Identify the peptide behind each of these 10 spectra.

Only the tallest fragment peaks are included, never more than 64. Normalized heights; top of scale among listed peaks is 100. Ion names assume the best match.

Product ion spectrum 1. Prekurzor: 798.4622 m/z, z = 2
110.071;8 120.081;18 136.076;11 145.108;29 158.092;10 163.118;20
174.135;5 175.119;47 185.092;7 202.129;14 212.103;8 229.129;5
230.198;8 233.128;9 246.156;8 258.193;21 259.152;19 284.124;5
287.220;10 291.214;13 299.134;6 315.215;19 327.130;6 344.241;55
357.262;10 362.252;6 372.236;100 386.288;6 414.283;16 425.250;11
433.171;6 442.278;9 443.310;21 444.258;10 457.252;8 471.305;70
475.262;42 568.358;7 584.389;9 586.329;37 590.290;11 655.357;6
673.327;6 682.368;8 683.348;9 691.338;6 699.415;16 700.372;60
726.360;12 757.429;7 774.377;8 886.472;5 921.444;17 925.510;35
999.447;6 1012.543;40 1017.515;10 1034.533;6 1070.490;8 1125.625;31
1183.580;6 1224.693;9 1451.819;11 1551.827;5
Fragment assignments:
y1	175.12
y4	442.28
y7	699.42
y9	925.51
y10	1012.54
y11	1125.63
y12	1224.69
b1	202.13
b2	259.15
b3	372.24
b4	471.31
b5	584.39
y1-NH3	158.09
y4-NH3	425.25
a1	174.14
a3	344.24
a4	443.31
int SP	185.09
int PEG	284.12
intact tag	145.11
Best hit: (+144.10)-GGLVISPEGLSPAVR
Reliability: 0.98
Precursor mass error: -4.1 ppm | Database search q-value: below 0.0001 | Precursor neutral mass: 1594.910 Da | Residues the ladder does not order: P7-E8, G9-S11, P12-V14

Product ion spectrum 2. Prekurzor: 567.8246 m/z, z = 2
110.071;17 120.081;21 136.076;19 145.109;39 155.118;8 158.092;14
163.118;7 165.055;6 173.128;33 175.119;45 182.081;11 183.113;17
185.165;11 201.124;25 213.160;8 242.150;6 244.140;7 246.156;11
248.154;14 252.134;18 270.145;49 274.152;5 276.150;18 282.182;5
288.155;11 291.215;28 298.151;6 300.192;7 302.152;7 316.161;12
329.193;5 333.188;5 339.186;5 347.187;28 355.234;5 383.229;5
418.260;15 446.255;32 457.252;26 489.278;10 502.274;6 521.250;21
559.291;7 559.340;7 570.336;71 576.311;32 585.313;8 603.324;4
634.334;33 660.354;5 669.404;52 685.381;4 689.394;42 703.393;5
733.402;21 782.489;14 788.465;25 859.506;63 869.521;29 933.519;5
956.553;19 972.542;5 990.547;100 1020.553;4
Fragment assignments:
y1	175.12
y3	333.19
y5	489.28
y6	576.31
y7	689.39
y8	788.47
y9	859.51
b1	276.15
b2	347.19
b3	446.26
b4	559.34
b6	703.39
y1-NH3	158.09
y3-NH3	316.16
b6-H2O	685.38
a1	248.15
a3	418.26
int VIS-H2O	282.18
int VIS	300.19
intact tag	145.11
Best hit: (+144.10)-MAVISGVGTR
Reliability: 0.99
Precursor mass error: -0.2 ppm | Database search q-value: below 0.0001 | From protein: Elongator complex protein 3 (Elp3, Q9CZX0) | Taxon: Mus musculus | Precursor neutral mass: 1133.635 Da | Residues the ladder does not order: G8-T9

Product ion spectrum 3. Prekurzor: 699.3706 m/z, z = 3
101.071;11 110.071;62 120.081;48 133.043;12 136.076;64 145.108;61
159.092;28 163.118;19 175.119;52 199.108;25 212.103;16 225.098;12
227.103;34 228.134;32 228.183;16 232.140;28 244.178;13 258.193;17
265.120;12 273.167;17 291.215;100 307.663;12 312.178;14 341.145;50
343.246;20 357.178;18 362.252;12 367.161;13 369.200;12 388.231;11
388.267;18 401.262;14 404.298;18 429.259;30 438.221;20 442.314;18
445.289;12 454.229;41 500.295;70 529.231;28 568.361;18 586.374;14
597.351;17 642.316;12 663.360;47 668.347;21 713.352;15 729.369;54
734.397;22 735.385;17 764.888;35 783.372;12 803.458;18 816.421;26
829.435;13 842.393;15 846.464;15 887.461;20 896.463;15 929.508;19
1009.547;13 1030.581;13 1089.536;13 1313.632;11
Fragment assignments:
y1	175.12
y2	312.18
y5	668.35
y6	783.37
y7	896.46
y8	1009.55
b1	273.17
b5	597.35
Imm-Q	101.07
Imm-H	110.07
Imm-F	120.08
intact tag	145.11
Best hit: (+144.10)-QPGGITNQFLLDNLEHR
Reliability: 0.99
Precursor mass error: -1.6 ppm | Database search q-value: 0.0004 | From protein: GDP-fucose protein O-fucosyltransferase 4 (Fut11, Q8BHC9) | Taxon: Mus musculus | Precursor neutral mass: 2095.090 Da | Residues the ladder does not order: P2-I5, T6-F9, N13-E15

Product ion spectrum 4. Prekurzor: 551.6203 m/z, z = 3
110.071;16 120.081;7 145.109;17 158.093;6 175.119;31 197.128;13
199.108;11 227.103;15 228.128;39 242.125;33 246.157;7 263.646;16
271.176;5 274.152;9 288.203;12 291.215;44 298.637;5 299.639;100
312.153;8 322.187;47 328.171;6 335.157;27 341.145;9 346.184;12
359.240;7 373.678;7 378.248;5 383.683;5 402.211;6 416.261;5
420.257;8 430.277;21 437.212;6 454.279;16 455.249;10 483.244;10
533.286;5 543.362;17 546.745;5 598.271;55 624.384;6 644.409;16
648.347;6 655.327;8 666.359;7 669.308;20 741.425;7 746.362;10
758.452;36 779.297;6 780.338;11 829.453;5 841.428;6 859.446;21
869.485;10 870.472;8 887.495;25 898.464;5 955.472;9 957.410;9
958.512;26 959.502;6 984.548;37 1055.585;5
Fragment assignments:
y1	175.12
y2	288.20
y3	359.24
y4	430.28
y5	543.36
y6	644.41
y7	758.45
y8	887.50
y9	984.55
y10	1055.59
b3	346.18
b4	483.24
b4++	242.13
b5	598.27
b5++	299.64
b6	669.31
b6++	335.16
b7++	383.68
y1-NH3	158.09
y2-NH3	271.18
y7-NH3	741.43
y8-H2O	869.49
y8-NH3	870.47
b3-H2O	328.17
b10-H2O++	546.75
a4	455.25
int PE-CO	199.11
int PE	227.10
int PEN	341.15
Imm-H	110.07
intact tag	145.11
Best hit: (+144.10)-GGSHDAPENTLAAIR
Reliability: 0.99
Precursor mass error: -0.6 ppm | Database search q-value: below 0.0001 | From protein: Glycerophosphodiester phosphodiesterase 1 (Gde1, Q9JL56) | Taxon: Mus musculus | Precursor neutral mass: 1651.839 Da | Residues the ladder does not order: G1-S3

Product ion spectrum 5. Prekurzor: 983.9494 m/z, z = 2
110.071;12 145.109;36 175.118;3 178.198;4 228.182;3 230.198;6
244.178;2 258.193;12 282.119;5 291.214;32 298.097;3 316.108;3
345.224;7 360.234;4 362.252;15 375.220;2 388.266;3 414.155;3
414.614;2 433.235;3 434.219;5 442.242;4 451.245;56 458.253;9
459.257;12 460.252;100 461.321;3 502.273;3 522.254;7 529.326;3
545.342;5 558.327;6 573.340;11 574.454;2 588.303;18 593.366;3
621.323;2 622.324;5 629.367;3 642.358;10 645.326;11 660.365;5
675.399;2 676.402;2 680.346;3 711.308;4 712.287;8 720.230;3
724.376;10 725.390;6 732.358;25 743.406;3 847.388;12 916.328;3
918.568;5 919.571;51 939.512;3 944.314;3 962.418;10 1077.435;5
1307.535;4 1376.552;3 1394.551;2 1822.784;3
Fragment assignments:
y1	291.21
y2	451.25
y3	588.30
y4	645.33
y5	732.36
y6	847.39
y7	962.42
y8	1077.44
y10	1307.54
y11	1394.55
b1	258.19
b2	345.22
b3	460.25
b4	573.34
b5	660.37
y2-H2O	433.24
y2-NH3	434.22
y11-H2O	1376.55
b3-H2O	442.24
b5-H2O	642.36
b6-H2O	743.41
a1	230.20
a4	545.34
int SGH	282.12
int HC(+57.02)	298.10
Imm-H	110.07
intact tag	145.11
Best hit: (+144.10)-LSDLSTEDDDSGHC(+57.02)K(+144.10)
Reliability: 0.99
Precursor mass error: +0.7 ppm | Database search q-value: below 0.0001 | Precursor neutral mass: 1965.884 Da | Residues the ladder does not order: T6-E7

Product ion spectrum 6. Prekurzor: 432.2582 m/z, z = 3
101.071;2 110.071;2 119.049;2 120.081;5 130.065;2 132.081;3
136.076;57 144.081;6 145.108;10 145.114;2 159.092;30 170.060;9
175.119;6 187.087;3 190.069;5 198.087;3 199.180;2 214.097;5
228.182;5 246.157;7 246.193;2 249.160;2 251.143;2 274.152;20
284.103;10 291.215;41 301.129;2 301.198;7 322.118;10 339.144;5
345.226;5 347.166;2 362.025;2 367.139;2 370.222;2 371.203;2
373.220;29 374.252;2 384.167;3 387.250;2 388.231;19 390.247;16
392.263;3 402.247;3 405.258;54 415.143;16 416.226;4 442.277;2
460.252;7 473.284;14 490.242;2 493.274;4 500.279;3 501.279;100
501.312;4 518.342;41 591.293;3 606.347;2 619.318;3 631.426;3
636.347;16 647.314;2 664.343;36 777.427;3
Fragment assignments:
y1	291.22
y2	405.26
y3	518.34
y4	631.43
b1	274.15
b2	373.22
b3	501.28
b4	664.34
b5	777.43
y2-H2O	387.25
y2-NH3	388.23
y3-NH3	501.31
b4-NH3	647.31
a1	246.16
a2	345.23
a3	473.28
a4	636.35
Imm-Q	101.07
Imm-Y	136.08
intact tag	145.11
Best hit: (+144.10)-EVQYLLNK(+144.10)
Reliability: 0.99
Precursor mass error: -0.7 ppm | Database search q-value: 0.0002 | From protein: Hypoxia up-regulated protein 1 (Hyou1, Q9JKR6) | Taxon: Mus musculus | Precursor neutral mass: 1293.753 Da | Residues the ladder does not order: none

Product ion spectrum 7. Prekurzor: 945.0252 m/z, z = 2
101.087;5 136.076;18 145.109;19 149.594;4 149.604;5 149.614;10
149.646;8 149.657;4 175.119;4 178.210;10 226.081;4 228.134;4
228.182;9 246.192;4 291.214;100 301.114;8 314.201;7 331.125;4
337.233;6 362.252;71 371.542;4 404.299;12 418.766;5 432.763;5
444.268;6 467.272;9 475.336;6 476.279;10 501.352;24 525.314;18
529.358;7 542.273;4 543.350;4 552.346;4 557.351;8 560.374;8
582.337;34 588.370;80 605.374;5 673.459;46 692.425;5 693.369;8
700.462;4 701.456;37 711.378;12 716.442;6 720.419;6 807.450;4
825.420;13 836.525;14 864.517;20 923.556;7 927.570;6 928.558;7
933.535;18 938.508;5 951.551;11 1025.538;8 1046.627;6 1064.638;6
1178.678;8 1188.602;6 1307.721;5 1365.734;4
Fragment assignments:
y1	291.21
y2	362.25
y3	525.31
y4	582.34
y5	711.38
y6	825.42
y7	938.51
y8	1025.54
y9	1188.60
b3	588.37
b4	701.46
b5	864.52
b6	951.55
b6++	476.28
b7	1064.64
b8	1178.68
b9	1307.72
y5-H2O	693.37
b6-H2O	933.54
b6-H2O++	467.27
b7-H2O	1046.63
a3	560.37
a4	673.46
a5	836.53
a6	923.56
int NI	228.13
int NEG	301.11
Imm-Y	136.08
intact tag	145.11
Best hit: (+144.10)-K(+144.10)GNIYSLNEGYAK(+144.10)
Reliability: 0.99
Precursor mass error: -3.2 ppm | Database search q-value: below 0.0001 | Precursor neutral mass: 1888.036 Da | Residues the ladder does not order: K1-N3

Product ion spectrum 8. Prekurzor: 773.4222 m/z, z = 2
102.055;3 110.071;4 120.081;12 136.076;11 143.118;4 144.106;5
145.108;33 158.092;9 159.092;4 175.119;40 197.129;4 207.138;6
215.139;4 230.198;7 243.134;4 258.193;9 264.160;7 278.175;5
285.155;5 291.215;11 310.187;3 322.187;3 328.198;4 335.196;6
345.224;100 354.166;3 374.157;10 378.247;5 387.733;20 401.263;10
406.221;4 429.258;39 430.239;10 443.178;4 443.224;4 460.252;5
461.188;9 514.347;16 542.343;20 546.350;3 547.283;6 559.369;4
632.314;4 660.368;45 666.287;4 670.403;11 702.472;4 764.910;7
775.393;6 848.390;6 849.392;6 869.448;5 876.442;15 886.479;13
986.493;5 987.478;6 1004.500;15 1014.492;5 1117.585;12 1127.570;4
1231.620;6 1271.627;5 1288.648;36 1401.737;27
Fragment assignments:
y1	175.12
y3	345.22
y4	460.25
y5	547.28
y6	660.37
y7	775.39
y8	876.44
y9	1004.50
y10	1117.59
y11	1231.62
y12	1288.65
b1	258.19
b3	429.26
b4	542.34
b5	670.40
b7	886.48
y1-NH3	158.09
y3-NH3	328.20
y4-NH3	443.22
y9-H2O	986.49
y9-NH3	987.48
y12-NH3	1271.63
b7-NH3	869.45
a1	230.20
a3	401.26
a4	514.35
precursor-NH3++	764.91
int GNL	285.16
intact tag	145.11
Best hit: (+144.10)-IGNLQTDLSDGLR
Reliability: 0.99
Precursor mass error: +1.2 ppm | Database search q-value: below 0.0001 | From protein: Filamin-B (Flnb, Q80X90) | Taxon: Mus musculus | Precursor neutral mass: 1544.830 Da | Residues the ladder does not order: G11-L12

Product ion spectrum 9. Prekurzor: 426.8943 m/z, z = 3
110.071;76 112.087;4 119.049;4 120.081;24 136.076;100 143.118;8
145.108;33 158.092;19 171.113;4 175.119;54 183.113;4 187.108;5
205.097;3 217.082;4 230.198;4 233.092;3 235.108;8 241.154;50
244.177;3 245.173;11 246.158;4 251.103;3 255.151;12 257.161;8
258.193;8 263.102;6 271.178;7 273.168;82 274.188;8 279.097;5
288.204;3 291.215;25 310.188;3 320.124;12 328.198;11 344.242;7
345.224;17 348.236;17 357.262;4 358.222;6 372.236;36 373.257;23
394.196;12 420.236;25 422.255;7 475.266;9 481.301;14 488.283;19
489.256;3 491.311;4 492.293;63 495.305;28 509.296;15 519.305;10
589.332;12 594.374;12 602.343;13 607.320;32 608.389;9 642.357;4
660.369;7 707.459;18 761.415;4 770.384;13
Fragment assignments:
y1	175.12
y2	288.20
y3	345.22
y4	492.29
y5	607.32
y6	770.38
b1	273.17
b2	372.24
b3	509.30
b3++	255.15
b5++	394.20
y1-NH3	158.09
y2-NH3	271.18
y3-NH3	328.20
y4-NH3	475.27
a1	245.17
a2	344.24
a3	481.30
int GL-CO	143.12
int GL	171.11
int FG	205.10
int DF-CO	235.11
int YD-CO	251.10
int DF	263.10
int YD	279.10
int DFG	320.12
Imm-H	110.07
Imm-R-NH3	112.09
Imm-F	120.08
Imm-Y	136.08
intact tag	145.11
Best hit: (+144.10)-QVHYDFGLR
Reliability: 0.99
Precursor mass error: -2.2 ppm | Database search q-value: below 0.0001 | Precursor neutral mass: 1277.661 Da | Residues the ladder does not order: none

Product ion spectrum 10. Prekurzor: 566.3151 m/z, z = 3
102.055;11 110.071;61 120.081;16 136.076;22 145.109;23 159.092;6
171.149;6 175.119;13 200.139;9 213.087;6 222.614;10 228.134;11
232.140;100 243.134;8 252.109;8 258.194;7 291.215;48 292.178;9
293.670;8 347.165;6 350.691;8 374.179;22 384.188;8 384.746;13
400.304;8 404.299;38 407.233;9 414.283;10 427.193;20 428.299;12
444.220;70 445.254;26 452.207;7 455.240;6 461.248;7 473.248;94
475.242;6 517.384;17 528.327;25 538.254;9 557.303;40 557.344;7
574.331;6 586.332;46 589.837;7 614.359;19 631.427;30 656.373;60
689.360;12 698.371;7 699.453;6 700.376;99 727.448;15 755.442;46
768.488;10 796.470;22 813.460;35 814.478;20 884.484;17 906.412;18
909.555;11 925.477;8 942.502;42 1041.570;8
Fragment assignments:
y1	175.12
y2	232.14
y3	347.17
y4	444.22
y4++	222.61
y5	557.30
y6	656.37
y7	755.44
y8	884.48
b2	374.18
b3	473.25
b4	586.33
b5	700.38
b6	813.46
b7	942.50
b8	1041.57
y4-NH3	427.19
b3-H2O	455.24
b7-NH3	925.48
a3	445.25
int IN-CO	200.14
int PD	213.09
int IN	228.13
int LE	243.13
Imm-E	102.06
intact tag	145.11
Best hit: (+144.10)-DNVINLEVVLPDGR
Reliability: 0.99
Precursor mass error: -2.5 ppm | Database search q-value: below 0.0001 | From protein: Probable D-lactate dehydrogenase, mitochondrial (Ldhd, Q7TNG8) | Taxon: Mus musculus | Precursor neutral mass: 1695.923 Da | Residues the ladder does not order: D1-N2

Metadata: The sample derives from Mus musculus. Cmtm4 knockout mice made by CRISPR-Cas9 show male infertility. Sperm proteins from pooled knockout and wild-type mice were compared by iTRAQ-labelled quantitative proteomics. Conditions of this sample: material: sperm; itraq mix: Cmtm4 knockout and wild type. Proteolysis: trypsin. What were the spectra measured on? Q Exactive.